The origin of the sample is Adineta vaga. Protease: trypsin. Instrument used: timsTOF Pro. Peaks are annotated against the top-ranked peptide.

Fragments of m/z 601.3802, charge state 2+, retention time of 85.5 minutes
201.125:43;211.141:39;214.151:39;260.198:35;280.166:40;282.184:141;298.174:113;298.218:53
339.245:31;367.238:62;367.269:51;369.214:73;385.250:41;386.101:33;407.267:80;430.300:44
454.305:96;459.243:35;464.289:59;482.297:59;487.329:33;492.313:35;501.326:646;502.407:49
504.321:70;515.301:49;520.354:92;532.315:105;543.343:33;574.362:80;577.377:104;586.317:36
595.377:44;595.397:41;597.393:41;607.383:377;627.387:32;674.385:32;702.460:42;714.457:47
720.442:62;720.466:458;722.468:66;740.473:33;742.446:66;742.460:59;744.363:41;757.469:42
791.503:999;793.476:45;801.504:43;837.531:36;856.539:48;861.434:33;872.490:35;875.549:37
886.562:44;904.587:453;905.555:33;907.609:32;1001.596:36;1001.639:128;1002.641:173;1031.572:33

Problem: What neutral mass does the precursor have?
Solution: Neutral mass: 1200.746 Da; formula: (m/z − 1.00728) × 2.

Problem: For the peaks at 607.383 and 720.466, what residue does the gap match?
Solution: The peaks are 113.083 apart, matching leucine or isoleucine (L/I) with residue mass 113.084.

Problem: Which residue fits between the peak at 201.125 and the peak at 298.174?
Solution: Here the gap is 97.049, a match for proline (P) with its residue mass of 97.053.

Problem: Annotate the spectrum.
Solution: y(2) at 260.198; y(3) at 407.267; y(4) at 520.354; y(5) at 607.383; y(6) at 720.466; y(7) at 791.503; y(8) at 904.587; y(9) at 1001.639; y(9) 2+ at 501.326; b(2) at 201.125; b(3) at 298.174; b(5) at 482.297; b(6) at 595.377; y(6)-H2O at 702.460; y(9)-H2O 2+ at 492.313; b(3)-H2O at 280.166; b(5)-H2O at 464.289; b(6)-H2O at 577.377; a(5) at 454.305; int. PLA at 282.184; int. SPLA at 369.214

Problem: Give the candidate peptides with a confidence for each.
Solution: LSPLALSLFIK [0.99]

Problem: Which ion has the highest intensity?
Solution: For m/z 791.503, the assignment is y(7): the last 7 residues (ALSLFIK), charge 1+.

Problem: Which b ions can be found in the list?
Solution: b2, b3, b5 and b6.